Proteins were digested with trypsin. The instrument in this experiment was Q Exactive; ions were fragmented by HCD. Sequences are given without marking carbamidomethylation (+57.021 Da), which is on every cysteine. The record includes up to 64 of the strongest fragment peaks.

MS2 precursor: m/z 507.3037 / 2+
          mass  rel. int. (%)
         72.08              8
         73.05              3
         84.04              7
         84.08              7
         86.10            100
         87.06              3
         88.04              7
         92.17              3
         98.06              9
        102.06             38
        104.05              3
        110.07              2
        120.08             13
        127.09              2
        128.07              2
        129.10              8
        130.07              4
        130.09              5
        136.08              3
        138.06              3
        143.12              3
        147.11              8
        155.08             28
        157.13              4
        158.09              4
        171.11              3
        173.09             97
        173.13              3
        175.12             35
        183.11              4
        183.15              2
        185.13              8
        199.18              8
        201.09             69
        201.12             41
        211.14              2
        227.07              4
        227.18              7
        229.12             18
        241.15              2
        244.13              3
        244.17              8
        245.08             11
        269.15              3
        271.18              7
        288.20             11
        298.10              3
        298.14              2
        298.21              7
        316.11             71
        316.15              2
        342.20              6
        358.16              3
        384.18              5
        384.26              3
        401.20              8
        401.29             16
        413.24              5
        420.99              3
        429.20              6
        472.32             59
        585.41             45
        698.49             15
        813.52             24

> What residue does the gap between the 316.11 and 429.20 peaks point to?
The difference is 113.09, which corresponds to leucine or isoleucine (L/I), residue mass 113.08.

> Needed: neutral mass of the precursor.
The expression (m/z − 1.00728) × 2 evaluates to 1012.593 Da.

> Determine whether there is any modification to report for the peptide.
No, none to report.

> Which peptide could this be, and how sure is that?
AEDLLALLR (99%)

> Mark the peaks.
{"175.12": "y1", "288.20": "y2", "401.29": "y3", "472.32": "y4", "585.41": "y5", "698.49": "y6", "813.52": "y7", "201.09": "b2", "316.11": "b3", "429.20": "b4", "158.09": "y1-NH3", "271.18": "y2-NH3", "384.26": "y3-NH3", "298.10": "b3-H2O", "173.09": "a2", "401.20": "a4", "157.13": "internal-LA-CO", "185.13": "internal-LA", "199.18": "internal-LL-CO", "201.12": "internal-DL-CO", "227.07": "internal-ED-H2O", "227.18": "internal-LL", "229.12": "internal-DL", "245.08": "internal-ED", "298.21": "internal-LLA", "342.20": "internal-DLL", "358.16": "internal-EDL", "413.24": "internal-DLLA", "84.04": "imm. E-H2O", "86.10": "imm. L/I", "88.04": "imm. D", "102.06": "imm. E"}

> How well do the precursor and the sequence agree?
We calculate m/z 507.3031, so the error is +1.1 ppm.

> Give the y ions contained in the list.
y1, y2, y3, y4, y5, y6 and y7.